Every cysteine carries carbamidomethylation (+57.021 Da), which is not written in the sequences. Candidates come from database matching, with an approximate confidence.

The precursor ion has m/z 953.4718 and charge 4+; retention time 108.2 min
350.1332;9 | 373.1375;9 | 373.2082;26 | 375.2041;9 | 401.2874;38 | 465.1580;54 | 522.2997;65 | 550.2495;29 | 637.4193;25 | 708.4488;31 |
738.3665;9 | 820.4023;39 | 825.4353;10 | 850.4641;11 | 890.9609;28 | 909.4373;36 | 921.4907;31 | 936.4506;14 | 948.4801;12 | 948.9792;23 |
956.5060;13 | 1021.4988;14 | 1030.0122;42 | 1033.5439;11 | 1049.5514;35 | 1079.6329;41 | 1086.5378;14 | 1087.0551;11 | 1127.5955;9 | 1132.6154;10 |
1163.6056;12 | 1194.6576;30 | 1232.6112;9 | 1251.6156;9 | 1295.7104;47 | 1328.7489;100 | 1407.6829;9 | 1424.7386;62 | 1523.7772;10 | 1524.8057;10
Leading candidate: VMLNALHAAQNSQNFIYN[Deamidated]GAEVETDGNSLAHVILR
Confidence: 90%
Other contenders: nothing close
PTMs: deamidation on N18
Precursor mass error: -5.6 ppm
Matched intensity: 57%
Backbone bonds with an ion: 15 of 34
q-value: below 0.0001
Taxon: Streptococcus mutans
Observed mass: 3809.858 Da
Order not fixed by the main ion series: V1-A8, S12-F15, G19-V22, G26-L29, H31-V32, I33-R35
Annotated peaks: 373.1375: int N[Deamidated]GAE; 375.2041: int NFI; 401.2874: y3; 637.4193: y5; 708.4488: y6; 738.3665: b14-NH3²⁺; 820.4023: b15²⁺; 850.4641: b8; 890.9609: y17²⁺; 921.4907: b9; 948.4801: y18²⁺; 948.9792: parent-H2O⁴⁺; 1021.4988: y19-NH3²⁺; 1030.0122: y19²⁺; 1049.5514: b10; 1079.6329: y10; 1086.5378: y20²⁺; 1163.6056: b11; 1194.6576: y11; 1232.6112: b12-H2O; 1295.7104: y12; 1424.7386: y13

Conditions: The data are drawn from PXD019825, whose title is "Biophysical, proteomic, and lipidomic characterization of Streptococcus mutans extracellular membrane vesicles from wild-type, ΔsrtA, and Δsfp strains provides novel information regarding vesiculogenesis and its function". Biological source: Streptococcus mutans serotype C. Sample conditions: material: cytoplasmic membrane; medium: Terleckyj defined medium; genotype: srtA deletion. The proteins underwent trypsin digestion. Mass spectrometer: Q Exactive HF.